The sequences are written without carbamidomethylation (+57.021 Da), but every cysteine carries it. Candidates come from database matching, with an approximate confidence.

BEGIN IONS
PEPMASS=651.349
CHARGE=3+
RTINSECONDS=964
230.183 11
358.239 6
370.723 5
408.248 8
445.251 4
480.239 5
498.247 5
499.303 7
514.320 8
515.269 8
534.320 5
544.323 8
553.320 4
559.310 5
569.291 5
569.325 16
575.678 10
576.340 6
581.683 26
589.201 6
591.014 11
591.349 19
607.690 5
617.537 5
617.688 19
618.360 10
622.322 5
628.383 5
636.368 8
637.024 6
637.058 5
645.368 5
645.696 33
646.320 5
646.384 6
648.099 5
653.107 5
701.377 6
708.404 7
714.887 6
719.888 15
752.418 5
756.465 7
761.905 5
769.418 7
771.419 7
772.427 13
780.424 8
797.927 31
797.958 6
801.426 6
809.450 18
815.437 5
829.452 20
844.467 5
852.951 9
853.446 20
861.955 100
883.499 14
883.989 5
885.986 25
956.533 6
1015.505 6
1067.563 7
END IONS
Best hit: TKQGVTEAAEKTKEGVLY [high]
Chemical formula: C85H142N22O30
Calculated monoisotopic mass: 1951.0262 Da
Matched intensity: 43%
Protein's organism: Homo sapiens
Neutral mass: 1951.025 Da
Cleavage: one end was not made by the enzyme
Order not shown by the fragments: T1-K2, T6-A8, A9-E10, K13-V16
Annotation: 569.325 (y10++), 645.368 (prec-H2O+++), 708.404 (y6), 719.888 (y13++), 769.418 (y14++), 771.419 (b15-NH3++), 797.927 (y15++), 809.450 (y7), 815.437 (b8), 829.452 (b16++), 852.951 (y16-H2O++), 853.446 (y16-NH3++), 861.955 (y16++), 885.986 (b17++), 1015.505 (b10)

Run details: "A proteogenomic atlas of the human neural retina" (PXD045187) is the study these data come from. In terms of species, the sample is from Homo sapiens. Retina homogenised, reduced/alkylated, in-solution digestion with trypsin, chymotrypsin or LysC+AspN; Evosep One C18 (30 samples/day), timsTOF Pro 2, positive mode dda-PASEF. Sample conditions: material: neural retina; clinical group: healthy (no visual impairment). The protein sample was treated with chymotrypsin for digestion. Note that the instrument was timsTOF Pro 2.